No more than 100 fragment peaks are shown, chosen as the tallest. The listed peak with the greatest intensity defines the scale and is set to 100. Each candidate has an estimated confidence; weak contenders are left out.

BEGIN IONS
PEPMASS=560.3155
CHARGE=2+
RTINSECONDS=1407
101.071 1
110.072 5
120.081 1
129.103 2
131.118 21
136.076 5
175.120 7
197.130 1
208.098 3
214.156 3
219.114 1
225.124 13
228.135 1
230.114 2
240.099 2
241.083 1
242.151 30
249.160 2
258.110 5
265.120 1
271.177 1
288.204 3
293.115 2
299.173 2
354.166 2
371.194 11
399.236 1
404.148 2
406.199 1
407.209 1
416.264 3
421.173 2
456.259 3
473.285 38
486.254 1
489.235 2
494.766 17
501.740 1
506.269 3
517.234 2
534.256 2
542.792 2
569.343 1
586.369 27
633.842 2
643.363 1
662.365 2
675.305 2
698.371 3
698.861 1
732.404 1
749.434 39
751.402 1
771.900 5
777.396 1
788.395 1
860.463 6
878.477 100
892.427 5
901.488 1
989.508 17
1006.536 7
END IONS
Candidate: LQEYIGQLR - 99%
Precursor mass error: +7.2 ppm
Cleavages seen: 8 of 8
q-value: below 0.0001
Species: Nitratidesulfovibrio vulgaris
Measured neutral mass: 1118.616 Da
Fragment ions:
mz,ion
101.071,Q immonium
136.076,Y immonium
175.120,y(1)
214.156,a(2)
225.124,b(2)-NH3
230.114,internal QE-CO
240.099,internal QE-H2O
242.151,b(2)
258.110,internal QE
265.120,internal EY-CO
271.177,y(2)-NH3
288.204,y(2)
293.115,internal EY
299.173,internal IGQ
354.166,b(3)-NH3
371.194,b(3)
399.236,y(3)-NH3
406.199,internal EYI
416.264,y(3)
421.173,internal QEY
456.259,y(4)-NH3
473.285,y(4)
494.766,y(8)-H2O 2+
517.234,b(4)-NH3
534.256,b(4)
569.343,y(5)-NH3
586.369,y(5)
732.404,y(6)-NH3
749.434,y(6)
860.463,y(7)-H2O
878.477,y(7)
989.508,y(8)-NH3
1006.536,y(8)

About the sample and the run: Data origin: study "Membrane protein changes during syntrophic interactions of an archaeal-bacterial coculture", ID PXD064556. Organisms in this study: Nitratidesulfovibrio vulgaris str. Hildenborough and Methanococcus maripaludis S2. Conditions of this sample: material: whole cells; medium: CCMA medium, anaerobic, 37 °C; time: stationary phase. Digestion enzyme: trypsin. Instrument used: Orbitrap Exploris 480. Fragmentation used: HCD.